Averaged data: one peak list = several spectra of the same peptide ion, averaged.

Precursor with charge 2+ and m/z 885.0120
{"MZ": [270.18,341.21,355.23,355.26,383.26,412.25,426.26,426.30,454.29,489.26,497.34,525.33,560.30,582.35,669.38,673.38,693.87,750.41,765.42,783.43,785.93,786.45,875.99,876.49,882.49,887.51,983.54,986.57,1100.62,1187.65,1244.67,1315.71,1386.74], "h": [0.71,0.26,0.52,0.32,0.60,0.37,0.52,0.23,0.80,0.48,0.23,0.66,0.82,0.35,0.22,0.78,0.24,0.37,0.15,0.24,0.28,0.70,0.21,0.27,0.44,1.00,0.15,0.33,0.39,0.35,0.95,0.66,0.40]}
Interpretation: VVALAAGSNVTLLADQVK
P(correct): 0.99
Alternative assignments: nothing close
Modified residues: none
Calculated monoisotopic mass: 1768.0094 Da
Backbone bonds with an ion: 13 of 17
Residues whose order the peaks leave open: D15-K18
Fragment assignments:
ion	m/z
b_3	270.18
internal VALA	355.23
a_4	355.26
b_4	383.26
a_5	426.30
b_5	454.29
y_4	489.26
a_6	497.34
b_6	525.33
y_5	560.30
b_7	582.35
b_8	669.38
y_6	673.38
y_14 2+	693.87
y_15 2+	750.41
b_9-H2O	765.42
b_9	783.43
y_16 2+	785.93
parent-H2O 2+	875.99
parent-NH3 2+	876.49
b_10	882.49
y_8	887.51
b_11	983.54
y_9	986.57
y_10	1100.62
y_11	1187.65
y_12	1244.67
y_13	1315.71
y_14	1386.74

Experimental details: Derived from Zea mays. Fragmentation method: CID.